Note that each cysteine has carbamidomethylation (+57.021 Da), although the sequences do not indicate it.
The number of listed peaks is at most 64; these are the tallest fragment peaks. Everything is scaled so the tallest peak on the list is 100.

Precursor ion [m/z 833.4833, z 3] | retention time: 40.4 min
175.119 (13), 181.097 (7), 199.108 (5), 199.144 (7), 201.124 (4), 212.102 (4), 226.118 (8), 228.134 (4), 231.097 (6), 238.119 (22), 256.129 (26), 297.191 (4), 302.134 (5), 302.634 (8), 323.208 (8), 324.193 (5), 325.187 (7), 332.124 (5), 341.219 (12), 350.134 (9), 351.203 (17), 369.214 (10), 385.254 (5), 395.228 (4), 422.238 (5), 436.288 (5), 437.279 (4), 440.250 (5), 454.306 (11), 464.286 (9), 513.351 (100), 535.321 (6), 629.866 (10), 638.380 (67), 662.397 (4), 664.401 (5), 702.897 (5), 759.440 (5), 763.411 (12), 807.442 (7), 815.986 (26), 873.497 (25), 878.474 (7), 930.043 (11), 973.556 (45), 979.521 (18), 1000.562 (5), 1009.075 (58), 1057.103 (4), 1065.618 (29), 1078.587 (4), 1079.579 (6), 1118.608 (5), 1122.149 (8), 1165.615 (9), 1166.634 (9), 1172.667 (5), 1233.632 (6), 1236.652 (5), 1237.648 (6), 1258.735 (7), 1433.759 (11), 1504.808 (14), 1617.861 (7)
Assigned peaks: y1 = 175.12, int PT-H2O = 181.10, int PT = 199.11, int SI = 201.12, a3 = 228.13, b3-H2O = 238.12, b3 = 256.13, a4 = 341.22, b4-H2O = 351.20, b4 = 369.21, y3 = 385.25, int PVDK = 440.25, b5-H2O = 464.29, y4 = 513.35, b6-H2O = 535.32, y11-NH3^2 = 629.87, y11^2 = 638.38, y12^2 = 702.90, y13^2 = 759.44, y14^2 = 815.99, y15^2 = 873.50, y16^2 = 930.04, y17^2 = 973.56, y18-NH3^2 = 1000.56, y18^2 = 1009.08, y19-NH3^2 = 1057.10, y19^2 = 1065.62, y20^2 = 1122.15, y11-NH3 = 1258.74
Best hit: GPTLLASIDLIEPPTRPVDKPLR
Probability correct: 99%
Mods: none
Monoisotopic mass: 2497.4268 Da
Share of listed intensity explained: 69%
Bond coverage: 13 of 22
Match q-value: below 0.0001
Neutral mass: 2497.428 Da

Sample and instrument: Sample source (organism): Echinococcus multilocularis. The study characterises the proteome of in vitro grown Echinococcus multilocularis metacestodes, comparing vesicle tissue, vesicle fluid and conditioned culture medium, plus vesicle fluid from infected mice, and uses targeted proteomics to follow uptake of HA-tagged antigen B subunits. Sample conditions: material: metacestode vesicle tissue; method: nanoLC C18, Q Exactive, data-dependent label-free. Proteins were proteolysed with trypsin. Fragmentation = HCD.